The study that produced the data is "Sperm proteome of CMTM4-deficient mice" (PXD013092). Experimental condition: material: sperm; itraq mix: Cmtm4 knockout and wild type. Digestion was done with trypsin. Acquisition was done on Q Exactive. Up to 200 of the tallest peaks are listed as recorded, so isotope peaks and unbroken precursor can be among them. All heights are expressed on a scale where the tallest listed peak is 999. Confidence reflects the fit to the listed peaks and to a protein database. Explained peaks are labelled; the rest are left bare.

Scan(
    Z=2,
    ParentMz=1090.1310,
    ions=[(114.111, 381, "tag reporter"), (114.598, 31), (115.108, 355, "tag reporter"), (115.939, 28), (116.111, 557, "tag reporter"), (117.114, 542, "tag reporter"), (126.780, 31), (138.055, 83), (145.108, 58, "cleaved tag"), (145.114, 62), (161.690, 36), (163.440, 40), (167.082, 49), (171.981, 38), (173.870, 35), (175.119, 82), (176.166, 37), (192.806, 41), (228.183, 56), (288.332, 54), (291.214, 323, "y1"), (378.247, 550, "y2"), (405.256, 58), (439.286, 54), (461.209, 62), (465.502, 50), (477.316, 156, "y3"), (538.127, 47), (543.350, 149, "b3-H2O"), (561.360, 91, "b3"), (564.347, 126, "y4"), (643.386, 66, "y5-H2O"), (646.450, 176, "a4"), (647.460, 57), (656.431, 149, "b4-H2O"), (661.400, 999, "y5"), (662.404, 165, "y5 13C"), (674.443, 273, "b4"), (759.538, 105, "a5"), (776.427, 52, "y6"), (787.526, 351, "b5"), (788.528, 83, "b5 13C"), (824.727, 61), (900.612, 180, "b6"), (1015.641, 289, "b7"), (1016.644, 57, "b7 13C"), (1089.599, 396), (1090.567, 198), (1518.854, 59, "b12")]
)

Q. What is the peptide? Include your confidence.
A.
#1 (itraq4)-K(itraq4)GSLLIDSSTIDPSVSK(itraq4) [0.99]

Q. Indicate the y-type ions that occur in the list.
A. y1, y2, y3, y4, y5 and y6.

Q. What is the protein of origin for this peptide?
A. 3-hydroxyisobutyrate dehydrogenase, mitochondrial (Hibadh, Q99L13), residues 124 to 140.